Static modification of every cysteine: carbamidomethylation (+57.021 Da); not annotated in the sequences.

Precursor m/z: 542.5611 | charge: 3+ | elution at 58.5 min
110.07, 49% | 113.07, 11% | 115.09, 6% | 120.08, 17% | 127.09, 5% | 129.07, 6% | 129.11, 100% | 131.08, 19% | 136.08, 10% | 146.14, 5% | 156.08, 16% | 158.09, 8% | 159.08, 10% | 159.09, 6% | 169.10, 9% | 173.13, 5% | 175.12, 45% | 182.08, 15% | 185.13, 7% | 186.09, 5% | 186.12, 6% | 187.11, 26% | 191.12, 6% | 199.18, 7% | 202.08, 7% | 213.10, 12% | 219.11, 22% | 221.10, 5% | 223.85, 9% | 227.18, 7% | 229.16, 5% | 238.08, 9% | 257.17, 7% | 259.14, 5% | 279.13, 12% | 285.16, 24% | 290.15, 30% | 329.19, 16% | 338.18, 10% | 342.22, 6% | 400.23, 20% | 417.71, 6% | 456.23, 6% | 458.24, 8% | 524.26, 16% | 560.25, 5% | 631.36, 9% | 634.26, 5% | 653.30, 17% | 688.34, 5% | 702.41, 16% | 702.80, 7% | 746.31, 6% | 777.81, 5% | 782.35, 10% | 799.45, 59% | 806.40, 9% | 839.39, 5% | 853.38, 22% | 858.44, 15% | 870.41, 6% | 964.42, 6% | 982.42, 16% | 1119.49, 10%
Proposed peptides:
#1 ASSNM(ox)HEAEEWYR 99%
Mods: oxidation on M5
Formula: C68H96N20O25S
Monoisotopic mass: 1624.6576 Da
Explained intensity: 30%
Backbone bonds with an ion: 10 of 12
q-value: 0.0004
Protein: Glial fibrillary acidic protein (GFAP, P14136)
Residues: 246-258
Taxon: Homo sapiens
Peak assignments: 110.07 [H immonium], 175.12 [y1+], 853.38 [y6+], 131.08 [a2+], 653.30 [y4+], 982.42 [y7+], 524.26 [y3+], 782.35 [y5+], 159.08 [b2+], 338.18 [y2+], 1119.49 [y8+], 136.08 [Y immonium], 158.09 [y1-NH3+], 964.42 [y7-H2O+], 159.09 [W immonium], 777.81 [y12++], 560.25 [y8++]

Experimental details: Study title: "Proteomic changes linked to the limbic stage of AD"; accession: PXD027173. Derived from Homo sapiens. Proteins were subjected to digestion with trypsin. MS instrument: Q Exactive HF | fragmentation: HCD.